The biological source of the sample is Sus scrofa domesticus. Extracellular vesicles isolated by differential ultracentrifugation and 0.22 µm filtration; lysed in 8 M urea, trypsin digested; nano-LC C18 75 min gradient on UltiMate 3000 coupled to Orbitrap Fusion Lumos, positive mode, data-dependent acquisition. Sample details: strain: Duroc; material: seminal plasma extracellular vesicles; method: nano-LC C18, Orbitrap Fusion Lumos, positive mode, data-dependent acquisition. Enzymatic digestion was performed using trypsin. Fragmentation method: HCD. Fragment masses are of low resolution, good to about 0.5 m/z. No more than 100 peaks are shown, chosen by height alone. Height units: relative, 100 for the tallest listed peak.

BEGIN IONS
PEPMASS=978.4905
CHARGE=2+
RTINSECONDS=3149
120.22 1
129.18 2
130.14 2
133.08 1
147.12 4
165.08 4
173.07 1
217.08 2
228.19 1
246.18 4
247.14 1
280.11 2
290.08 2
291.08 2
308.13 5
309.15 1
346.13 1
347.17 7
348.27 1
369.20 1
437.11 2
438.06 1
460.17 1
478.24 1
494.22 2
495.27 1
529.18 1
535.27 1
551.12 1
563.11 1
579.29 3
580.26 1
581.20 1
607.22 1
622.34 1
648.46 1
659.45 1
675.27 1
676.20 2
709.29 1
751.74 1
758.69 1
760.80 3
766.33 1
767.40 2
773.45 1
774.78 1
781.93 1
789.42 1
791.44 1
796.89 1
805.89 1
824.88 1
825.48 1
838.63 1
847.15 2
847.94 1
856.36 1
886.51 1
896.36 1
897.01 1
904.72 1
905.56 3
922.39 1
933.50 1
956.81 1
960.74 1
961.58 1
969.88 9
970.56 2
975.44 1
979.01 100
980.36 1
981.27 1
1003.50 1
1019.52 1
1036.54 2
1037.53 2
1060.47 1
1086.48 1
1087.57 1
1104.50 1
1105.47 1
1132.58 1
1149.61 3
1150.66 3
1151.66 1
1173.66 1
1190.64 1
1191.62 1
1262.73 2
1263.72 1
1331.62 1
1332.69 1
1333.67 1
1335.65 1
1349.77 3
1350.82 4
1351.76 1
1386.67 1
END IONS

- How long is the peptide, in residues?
  The peptide is 18 residues long.

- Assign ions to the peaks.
  y1-H2O+	129.18
y1-NH3+	130.14
y1+	147.12
y2-H2O+	228.19
y2+	246.18
a2+	280.11
b2-H2O+	290.08
b2+	308.13
y3+	347.17
b3+	437.11
b3+ iso1	438.06
y4+	478.24
b4+	494.22
b4+ iso1	495.27
y5+	535.27
a5+	579.29
b5+	607.22
y6+	622.34
b6-H2O+	676.20
y7+	709.29
y15++	760.80
y8+	766.33
b7-H2O+	789.42
y16++	824.88
y9+	922.39
prec-H2O++	969.88
y10-NH3+	1019.52
y10+	1036.54
y10+ iso1	1037.53
y11-NH3+	1132.58
y11+	1149.61
y11+ iso1	1150.66
b10-NH3+	1173.66
b10+	1190.64
y12+	1262.73
y12+ iso1	1263.72
y13-H2O+	1331.62
y13-NH3+	1332.69
y13-NH3+ iso1	1333.67
y13+	1349.77

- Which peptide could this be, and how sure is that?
  FC(+57.02)EGLSILNRGSSGMTVK
Confidence in the match: secure, 99%